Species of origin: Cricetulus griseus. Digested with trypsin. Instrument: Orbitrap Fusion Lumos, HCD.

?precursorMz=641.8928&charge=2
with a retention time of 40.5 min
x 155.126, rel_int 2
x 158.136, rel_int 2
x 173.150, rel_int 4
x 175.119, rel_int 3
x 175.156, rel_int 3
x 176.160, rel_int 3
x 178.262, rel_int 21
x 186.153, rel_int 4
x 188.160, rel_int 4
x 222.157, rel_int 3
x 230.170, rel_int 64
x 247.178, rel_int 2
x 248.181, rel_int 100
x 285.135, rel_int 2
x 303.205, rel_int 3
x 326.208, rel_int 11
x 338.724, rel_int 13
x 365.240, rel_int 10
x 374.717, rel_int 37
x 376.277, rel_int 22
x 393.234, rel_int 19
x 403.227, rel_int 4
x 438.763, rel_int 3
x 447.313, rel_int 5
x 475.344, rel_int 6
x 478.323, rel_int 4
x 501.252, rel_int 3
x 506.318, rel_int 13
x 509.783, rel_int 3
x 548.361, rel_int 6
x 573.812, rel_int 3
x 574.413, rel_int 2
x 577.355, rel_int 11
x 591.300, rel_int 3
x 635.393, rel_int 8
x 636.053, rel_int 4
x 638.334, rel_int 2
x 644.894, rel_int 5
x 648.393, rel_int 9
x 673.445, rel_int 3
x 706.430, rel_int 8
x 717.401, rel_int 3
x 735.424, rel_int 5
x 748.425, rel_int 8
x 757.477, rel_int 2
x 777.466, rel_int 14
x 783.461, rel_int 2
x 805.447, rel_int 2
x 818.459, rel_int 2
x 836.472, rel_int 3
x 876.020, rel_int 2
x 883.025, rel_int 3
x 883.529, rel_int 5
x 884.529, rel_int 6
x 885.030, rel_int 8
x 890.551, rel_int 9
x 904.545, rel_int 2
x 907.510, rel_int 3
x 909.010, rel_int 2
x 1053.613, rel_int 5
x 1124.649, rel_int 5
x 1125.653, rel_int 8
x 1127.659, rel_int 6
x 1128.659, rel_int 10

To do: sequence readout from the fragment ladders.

Neutral mass 1281.771 Da (precursor m/z 641.8928, 2+).

The y series goes from the C-terminus, and its starting value is water plus a proton (19.018):
y1 376.277: +357.259 = K(+229.16)
y2 447.313: +71.036 = A
y3 548.361: +101.048 = T
y4 635.393: +87.032 = S
y5 706.430: +71.037 = A
y6 777.466: +71.036 = A
y7 890.551: +113.085 = L/I
Remaining mass between the last y ion and MH+: 392.23 = Y with the terminal +229.16

Series: b; read from: N-terminus; start: a proton (1.007):
b1 393.234: +392.227 = Y with the terminal +229.16
b2 506.318: +113.084 = L/I
b3 577.355: +71.037 = A
b4 648.393: +71.038 = A
b5 735.424: +87.031 = S
b6 836.472: +101.048 = T
b7 907.510: +71.038 = A
Last b ion to MH+ minus water: 357.26 = K(+229.16)

The peptide in the match is (tmt)-YIAASTAK(tmt), at 1281.770 Da by calculation. Telling L from I takes more than these masses.

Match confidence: 0.99
Assignments:
ion	m/z
y1 +K(tmt)	376.277
y2 +A	447.313
y3 +T	548.361
y4 +S	635.393
y5 +A	706.430
y6 +A	777.466
y7 +I	890.551
b1 +(tmt)-Y	393.234
b2 +I	506.318
b3 +A	577.355
b4 +A	648.393
b5 +S	735.424
b6 +T	836.472
b7 +A	907.510
b6-H2O	818.459
a1	365.240
a2	478.323
tag ion	230.170